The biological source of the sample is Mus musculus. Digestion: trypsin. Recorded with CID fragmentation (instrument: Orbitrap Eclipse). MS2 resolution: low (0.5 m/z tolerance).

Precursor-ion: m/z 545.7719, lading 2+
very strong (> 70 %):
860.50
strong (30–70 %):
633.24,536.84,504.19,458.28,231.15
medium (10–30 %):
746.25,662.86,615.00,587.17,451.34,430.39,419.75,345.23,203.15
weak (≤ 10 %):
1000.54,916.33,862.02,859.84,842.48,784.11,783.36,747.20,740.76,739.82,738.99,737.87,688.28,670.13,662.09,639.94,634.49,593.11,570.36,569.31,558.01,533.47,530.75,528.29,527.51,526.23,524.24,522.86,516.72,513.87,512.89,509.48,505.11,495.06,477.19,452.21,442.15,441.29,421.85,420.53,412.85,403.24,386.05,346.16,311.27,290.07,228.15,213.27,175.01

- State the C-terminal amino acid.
  The residue is arginine (R).

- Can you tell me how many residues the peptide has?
  The peptide has 9 residues.

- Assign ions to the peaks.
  {"175.01": "y(1)", "203.15": "a(2)", "231.15": "b(2)", "290.07": "y(2)", "345.23": "b(3)", "403.24": "y(3)", "441.29": "b(4)-NH3", "458.28": "b(4)", "504.19": "y(4)", "505.11": "y(4) isotope", "536.84": "prec-H2O²⁺", "569.31": "b(5)-H2O", "587.17": "b(5)", "633.24": "y(5)", "688.28": "b(6)", "746.25": "y(6)", "747.20": "y(6) isotope", "783.36": "b(7)-H2O", "842.48": "y(7)-H2O", "860.50": "y(7)", "916.33": "b(8)"}

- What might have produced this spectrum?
  TENIETIDR
Confidence: 99%
Not ruled out: n/a